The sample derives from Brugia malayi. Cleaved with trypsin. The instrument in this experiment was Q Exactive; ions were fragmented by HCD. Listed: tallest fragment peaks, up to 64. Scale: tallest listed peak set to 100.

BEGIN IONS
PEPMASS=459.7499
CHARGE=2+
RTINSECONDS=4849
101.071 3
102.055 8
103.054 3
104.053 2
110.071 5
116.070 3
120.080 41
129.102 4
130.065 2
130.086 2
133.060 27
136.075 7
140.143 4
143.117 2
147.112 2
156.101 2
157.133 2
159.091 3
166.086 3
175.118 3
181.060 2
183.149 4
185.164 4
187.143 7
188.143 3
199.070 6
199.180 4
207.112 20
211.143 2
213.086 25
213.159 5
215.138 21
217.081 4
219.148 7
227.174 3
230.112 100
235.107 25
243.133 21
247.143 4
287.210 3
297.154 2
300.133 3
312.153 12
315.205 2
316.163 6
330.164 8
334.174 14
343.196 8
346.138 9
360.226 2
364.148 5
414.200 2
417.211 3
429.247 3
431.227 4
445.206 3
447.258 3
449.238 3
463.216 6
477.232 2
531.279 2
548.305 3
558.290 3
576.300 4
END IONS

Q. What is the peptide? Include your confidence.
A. LESFVLPN (high, 99%)

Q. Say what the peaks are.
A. 102.055 = imm(E), 120.080 = imm(F), 133.060 = y1, 183.149 = internal-LP-CO, 185.164 = internal-VL-CO, 199.070 = internal-ES-H2O, 207.112 = internal-SF-CO, 211.143 = internal-LP, 213.086 = y2-NH3, 213.159 = internal-VL, 215.138 = a2, 217.081 = internal-ES, 219.148 = internal-FV-CO, 230.112 = y2, 235.107 = internal-SF, 243.133 = b2, 247.143 = internal-FV, 312.153 = b3-H2O, 316.163 = internal-SFV-H2O, 330.164 = b3, 334.174 = internal-SFV, 343.196 = y3, 346.138 = internal-ESF-H2O, 360.226 = internal-FVL, 364.148 = internal-ESF, 447.258 = internal-SFVL, 449.238 = a4, 463.216 = internal-ESFV, 477.232 = b4, 548.305 = a5, 558.290 = b5-H2O, 576.300 = b5

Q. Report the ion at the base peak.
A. What appears at m/z 230.112 is y2, namely the last 2 residues (PN), charge 1+.